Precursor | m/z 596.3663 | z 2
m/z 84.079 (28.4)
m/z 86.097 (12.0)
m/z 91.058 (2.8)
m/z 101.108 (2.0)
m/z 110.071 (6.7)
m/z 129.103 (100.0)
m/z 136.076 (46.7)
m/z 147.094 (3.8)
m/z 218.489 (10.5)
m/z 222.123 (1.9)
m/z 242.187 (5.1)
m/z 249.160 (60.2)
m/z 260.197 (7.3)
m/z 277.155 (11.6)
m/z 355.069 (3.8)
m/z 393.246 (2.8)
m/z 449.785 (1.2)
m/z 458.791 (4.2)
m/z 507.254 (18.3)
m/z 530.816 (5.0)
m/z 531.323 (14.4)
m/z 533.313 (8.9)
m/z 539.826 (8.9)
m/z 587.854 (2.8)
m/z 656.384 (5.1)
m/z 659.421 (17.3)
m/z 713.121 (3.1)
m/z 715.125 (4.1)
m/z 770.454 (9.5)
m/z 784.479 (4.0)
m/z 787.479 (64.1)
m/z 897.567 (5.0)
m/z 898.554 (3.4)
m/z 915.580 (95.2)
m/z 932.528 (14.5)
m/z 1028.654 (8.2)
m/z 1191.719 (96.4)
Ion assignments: 84.079 K-NH3 immonium | 86.097 L/I immonium | 101.108 K immonium | 136.076 Y immonium | 242.187 y2-H2O | 249.160 a2 | 260.197 y2 | 277.155 b2 | 449.785 y7-NH3^2 | 530.816 b8^2 | 531.323 y4 | 533.313 b4 | 587.854 parent-NH3^2 | 659.421 y5 | 770.454 y6-NH3 | 787.479 y6 | 897.567 y7-H2O | 898.554 y7-NH3 | 915.580 y7 | 932.528 b7 | 1028.654 y8 | 1191.719 parent
Possible peptides:
1. YLKQKRDKL: 99%
PTMs: none
Calculated mass: 1190.7135 Da
Share of listed intensity explained: 74%
Source protein: Cilia- and flagella-associated protein 36 (CFAP36, Q96G28)
Residues: 275-283

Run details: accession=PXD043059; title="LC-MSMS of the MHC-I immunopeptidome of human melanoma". Source species: Homo sapiens. The peptides were analyzed without enzymatic digestion. Instrument used: orbitrap.